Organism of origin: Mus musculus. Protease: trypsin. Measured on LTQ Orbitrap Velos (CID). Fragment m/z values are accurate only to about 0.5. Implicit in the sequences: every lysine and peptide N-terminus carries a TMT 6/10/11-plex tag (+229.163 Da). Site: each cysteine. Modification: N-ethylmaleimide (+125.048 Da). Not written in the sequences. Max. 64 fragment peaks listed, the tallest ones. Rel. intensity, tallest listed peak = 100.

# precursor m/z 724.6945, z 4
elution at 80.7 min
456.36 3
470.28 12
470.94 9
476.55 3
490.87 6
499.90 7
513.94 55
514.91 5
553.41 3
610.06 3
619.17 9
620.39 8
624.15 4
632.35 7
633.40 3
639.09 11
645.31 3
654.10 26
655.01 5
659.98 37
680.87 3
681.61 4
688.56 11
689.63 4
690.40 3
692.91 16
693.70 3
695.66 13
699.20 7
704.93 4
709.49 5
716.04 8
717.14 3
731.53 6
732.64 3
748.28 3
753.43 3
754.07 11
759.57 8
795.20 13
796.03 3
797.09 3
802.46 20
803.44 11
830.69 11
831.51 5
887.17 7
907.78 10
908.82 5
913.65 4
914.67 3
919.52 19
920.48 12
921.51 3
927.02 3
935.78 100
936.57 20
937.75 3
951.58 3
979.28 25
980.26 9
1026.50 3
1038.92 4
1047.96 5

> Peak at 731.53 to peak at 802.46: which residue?
Difference 70.93, in line with alanine (A) (residue mass 71.04).

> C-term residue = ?
K, that is, lysine.

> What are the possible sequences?
#1 FLAAVAHSPLAAQLKPTTPFK | 99%

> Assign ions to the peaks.
470.28 → b7^2
513.94 → b8^2
619.17 → b10^2
632.35 → b4
633.40 → b4 M+1
639.09 → y7^2
659.98 → b15^3
695.66 → y8^2
731.53 → b5
732.64 → b5 M+1
754.07 → b13^2
759.57 → y9^2 or b18^3
795.20 → y10^2
802.46 → b6
803.44 → b6 M+1
830.69 → y11^2
887.17 → y12^2
919.52 → y6
920.48 → y6 M+1
935.78 → y13^2
979.28 → y14^2
1026.50 → b8

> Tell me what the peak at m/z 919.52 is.
You are looking at y6 at m/z 919.52, which corresponds to the last 6 residues (PTTPFK), charge 1+.